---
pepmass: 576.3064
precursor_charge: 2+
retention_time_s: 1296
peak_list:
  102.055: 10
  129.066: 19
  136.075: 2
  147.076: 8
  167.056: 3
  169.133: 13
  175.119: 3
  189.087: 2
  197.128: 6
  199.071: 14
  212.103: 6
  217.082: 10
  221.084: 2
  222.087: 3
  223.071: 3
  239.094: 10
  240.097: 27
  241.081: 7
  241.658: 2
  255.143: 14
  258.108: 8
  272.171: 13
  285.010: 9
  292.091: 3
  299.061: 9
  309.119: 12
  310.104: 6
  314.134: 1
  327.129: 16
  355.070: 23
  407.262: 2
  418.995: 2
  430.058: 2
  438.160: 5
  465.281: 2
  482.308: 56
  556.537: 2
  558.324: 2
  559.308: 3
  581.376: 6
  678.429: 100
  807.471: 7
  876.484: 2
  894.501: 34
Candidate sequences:
#1 EQSEPVPLPR 0.99
Mods: none
Theoretical neutral mass: 1150.5982 Da
Precursor mass error: +0.0 ppm
Matched intensity: 73%
Cleavages seen: 7 of 9
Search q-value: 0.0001
Protein match: GPI anchored cell wall protein (Dan4), putative (AFUA_2G01140, Q4WIP3)
Observed mass: 1150.598 Da
Residues the ladder does not order: E1-Q2, P7-L8
Ion assignments: 102.055 = a(1); 169.133 = internal-PV-CO; 175.119 = y(1); 189.087 = internal-SE-CO; 197.128 = internal-PV; 199.071 = internal-SE-H2O; 217.082 = internal-SE; 240.097 = b(2)-H2O; 241.081 = b(2)-NH3; 255.143 = y(2)-NH3; 258.108 = b(2); 272.171 = y(2); 314.134 = internal-SEP; 327.129 = b(3)-H2O; 407.262 = internal-PVPL; 465.281 = y(4)-NH3; 482.308 = y(4); 581.376 = y(5); 678.429 = y(6); 807.471 = y(7); 876.484 = y(8)-H2O; 894.501 = y(8)

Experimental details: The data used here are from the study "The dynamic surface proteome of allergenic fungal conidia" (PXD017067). Digestion: trypsin. The instrument used was Q Exactive.